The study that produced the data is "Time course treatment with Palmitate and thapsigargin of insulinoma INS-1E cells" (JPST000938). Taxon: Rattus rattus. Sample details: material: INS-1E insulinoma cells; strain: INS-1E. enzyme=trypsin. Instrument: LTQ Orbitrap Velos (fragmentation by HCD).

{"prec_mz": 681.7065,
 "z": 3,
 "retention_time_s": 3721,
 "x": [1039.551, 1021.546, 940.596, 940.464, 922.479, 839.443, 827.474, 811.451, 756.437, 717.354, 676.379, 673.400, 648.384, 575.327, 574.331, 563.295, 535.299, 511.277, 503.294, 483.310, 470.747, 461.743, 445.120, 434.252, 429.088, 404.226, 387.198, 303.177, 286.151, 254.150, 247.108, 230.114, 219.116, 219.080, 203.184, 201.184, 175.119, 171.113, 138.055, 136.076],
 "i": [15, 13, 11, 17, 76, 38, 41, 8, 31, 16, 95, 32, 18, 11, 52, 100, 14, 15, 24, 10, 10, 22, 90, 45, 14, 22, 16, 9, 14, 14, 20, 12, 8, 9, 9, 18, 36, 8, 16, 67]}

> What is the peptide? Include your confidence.
[iTRAQ8plex]-EELYTVLAM[Oxidation]VAVTQR
Assignment confidence: secure, 99%

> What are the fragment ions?
| m/z | ion |
|---|---|
| 136.076 | imm. Y |
| 171.113 | VA internal |
| 175.119 | y(1) |
| 219.080 | AM[Oxidation] internal |
| 219.116 | M[Oxidation]V-CO internal |
| 230.114 | TQ internal |
| 247.108 | M[Oxidation]V internal |
| 286.151 | y(2)-NH3 |
| 303.177 | y(2) |
| 387.198 | y(3)-NH3 |
| 404.226 | y(3) |
| 434.252 | b(1) |
| 503.294 | y(4) |
| 535.299 | a(2) |
| 563.295 | b(2) |
| 574.331 | y(5) |
| 575.327 | y(5) M+1 |
| 648.384 | a(3) |
| 673.400 | y(6) |
| 676.379 | b(3) |
| 756.437 | y(7)-CH4SO |
| 811.451 | a(4) |
| 827.474 | y(8)-CH4SO |
| 839.443 | b(4) |
| 922.479 | b(5)-H2O |
| 1021.546 | b(6)-H2O |
| 1039.551 | b(6) |

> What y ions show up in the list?
y1, y2, y3, y4, y5 and y6.

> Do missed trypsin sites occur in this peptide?
None present.

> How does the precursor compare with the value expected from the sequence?
By calculation the m/z is 681.7081, which means an error of -2.4 ppm.